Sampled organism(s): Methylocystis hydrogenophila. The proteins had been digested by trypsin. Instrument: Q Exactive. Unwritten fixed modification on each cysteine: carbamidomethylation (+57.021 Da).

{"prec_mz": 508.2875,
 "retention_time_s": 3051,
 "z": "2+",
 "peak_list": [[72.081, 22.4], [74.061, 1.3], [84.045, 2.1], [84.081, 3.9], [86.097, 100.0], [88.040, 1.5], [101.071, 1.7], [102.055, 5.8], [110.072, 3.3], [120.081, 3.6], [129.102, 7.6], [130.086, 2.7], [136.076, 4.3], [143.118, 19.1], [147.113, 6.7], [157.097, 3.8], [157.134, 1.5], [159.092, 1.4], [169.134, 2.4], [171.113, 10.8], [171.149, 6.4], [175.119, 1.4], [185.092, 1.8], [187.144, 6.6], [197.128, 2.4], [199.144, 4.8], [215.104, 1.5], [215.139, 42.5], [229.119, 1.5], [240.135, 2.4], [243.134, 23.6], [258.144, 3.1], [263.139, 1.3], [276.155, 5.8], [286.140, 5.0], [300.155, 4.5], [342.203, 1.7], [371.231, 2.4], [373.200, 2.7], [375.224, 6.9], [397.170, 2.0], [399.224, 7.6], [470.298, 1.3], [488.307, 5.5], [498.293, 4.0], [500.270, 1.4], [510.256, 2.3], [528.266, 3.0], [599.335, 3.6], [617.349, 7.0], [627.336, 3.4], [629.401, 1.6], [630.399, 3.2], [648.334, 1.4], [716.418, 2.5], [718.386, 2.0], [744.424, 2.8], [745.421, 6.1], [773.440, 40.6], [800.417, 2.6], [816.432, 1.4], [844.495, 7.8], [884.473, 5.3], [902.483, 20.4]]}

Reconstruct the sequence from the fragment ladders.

Precursor at m/z 508.2875 and 2+, hence neutral mass 1014.560 Da.

Stepping through the y ions from the C-terminus, beginning from water plus a proton (19.018):
y1 147.113: +128.095 = K
y2 276.155: +129.042 = E
y3 375.224: +99.069 = V
y4 488.307: +113.083 = L/I
y5 617.349: +129.042 = E
y6 716.418: +99.069 = V
y7 773.440: +57.022 = G
y8 902.483: +129.043 = E
Gap between the last y ion and the whole peptide (MH+): 113.08 = L/I

b series (read from the N-terminus; start 1.007, a proton):
b2 243.134: +242.127 = possibly E + L/I, or K + N (order not shown)
b3 300.155: +57.021 = G
b4 399.224: +99.069 = V
b5 528.266: +129.042 = E

The assignment is IEGVELVEK, and calculation gives its mass as 1014.560 Da. The ladders do not distinguish L from I.

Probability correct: 99%
What each peak is: 72.08 = imm. V, 84.05 = imm. E-H2O, 84.08 = imm. K-NH3, 86.10 = imm. L/I, 102.06 = imm. E, 129.10 = y1-H2O, 130.09 = y1-NH3, 147.11 = y1, 157.10 = int(GV), 215.14 = a2, 229.12 = int(VE), 243.13 = b2, 258.14 = y2-H2O, 276.16 = y2, 286.14 = int(EGV), 300.16 = b3, 342.20 = int(VEL), 371.23 = a4, 375.22 = y3, 399.22 = b4, 470.30 = y4-H2O, 488.31 = y4, 500.27 = a5, 510.26 = b5-H2O, 528.27 = b5, 599.34 = y5-H2O, 617.35 = y5, 716.42 = y6, 773.44 = y7, 884.47 = y8-H2O, 902.48 = y8